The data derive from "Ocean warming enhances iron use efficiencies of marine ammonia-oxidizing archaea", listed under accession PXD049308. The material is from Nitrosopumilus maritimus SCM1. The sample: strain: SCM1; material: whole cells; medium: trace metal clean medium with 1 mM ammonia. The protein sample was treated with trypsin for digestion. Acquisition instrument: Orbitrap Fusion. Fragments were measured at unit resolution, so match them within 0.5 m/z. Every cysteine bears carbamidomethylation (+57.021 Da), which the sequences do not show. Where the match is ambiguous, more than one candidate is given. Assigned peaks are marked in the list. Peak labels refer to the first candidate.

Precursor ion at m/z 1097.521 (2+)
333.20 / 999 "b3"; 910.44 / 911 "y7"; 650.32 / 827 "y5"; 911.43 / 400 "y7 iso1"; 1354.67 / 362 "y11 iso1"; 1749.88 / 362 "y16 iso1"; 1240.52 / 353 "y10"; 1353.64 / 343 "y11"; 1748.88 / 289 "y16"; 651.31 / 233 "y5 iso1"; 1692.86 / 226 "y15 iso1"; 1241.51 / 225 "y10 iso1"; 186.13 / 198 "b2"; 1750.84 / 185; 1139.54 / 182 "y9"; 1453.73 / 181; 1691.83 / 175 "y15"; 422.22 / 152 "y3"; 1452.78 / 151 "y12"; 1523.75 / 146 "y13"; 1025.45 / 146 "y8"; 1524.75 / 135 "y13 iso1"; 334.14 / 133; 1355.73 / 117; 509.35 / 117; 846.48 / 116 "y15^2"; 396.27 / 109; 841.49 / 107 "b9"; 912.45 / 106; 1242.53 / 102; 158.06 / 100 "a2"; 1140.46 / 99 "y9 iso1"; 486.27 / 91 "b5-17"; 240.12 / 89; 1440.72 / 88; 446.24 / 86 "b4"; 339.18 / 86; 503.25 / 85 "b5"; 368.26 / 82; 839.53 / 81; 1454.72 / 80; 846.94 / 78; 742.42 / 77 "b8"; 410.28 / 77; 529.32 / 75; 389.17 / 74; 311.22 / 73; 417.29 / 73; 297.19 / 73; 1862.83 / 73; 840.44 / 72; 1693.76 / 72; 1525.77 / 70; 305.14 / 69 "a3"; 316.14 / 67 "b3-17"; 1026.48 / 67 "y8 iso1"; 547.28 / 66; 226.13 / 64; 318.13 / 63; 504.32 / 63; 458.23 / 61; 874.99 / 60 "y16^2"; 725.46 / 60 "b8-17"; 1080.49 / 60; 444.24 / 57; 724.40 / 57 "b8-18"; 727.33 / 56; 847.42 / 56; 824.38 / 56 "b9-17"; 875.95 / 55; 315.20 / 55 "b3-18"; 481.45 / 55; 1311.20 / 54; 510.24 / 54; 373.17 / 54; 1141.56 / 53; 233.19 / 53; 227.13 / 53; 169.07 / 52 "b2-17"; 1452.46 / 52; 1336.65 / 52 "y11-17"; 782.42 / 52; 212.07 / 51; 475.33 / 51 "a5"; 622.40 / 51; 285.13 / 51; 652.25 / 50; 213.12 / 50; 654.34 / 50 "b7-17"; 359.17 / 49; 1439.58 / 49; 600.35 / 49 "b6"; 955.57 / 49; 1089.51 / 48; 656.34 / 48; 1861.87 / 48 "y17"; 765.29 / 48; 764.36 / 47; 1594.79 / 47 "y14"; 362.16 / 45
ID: NAFIGPAAVLTNDPYPMCDK
Probability correct: 0.99
Mods: only the fixed ones
Theoretical neutral mass: 2193.0235 Da
Cleavages seen: 14 of 19
Protein match: Acetyltransferase (Nmar_0245, A9A313)
Position in protein: 69-88
Species: Nitrosopumilus maritimus
Observed mass: 2193.027 Da
Order taken from the database: N1-A2, P14-Y15, P16-M17, C18-K20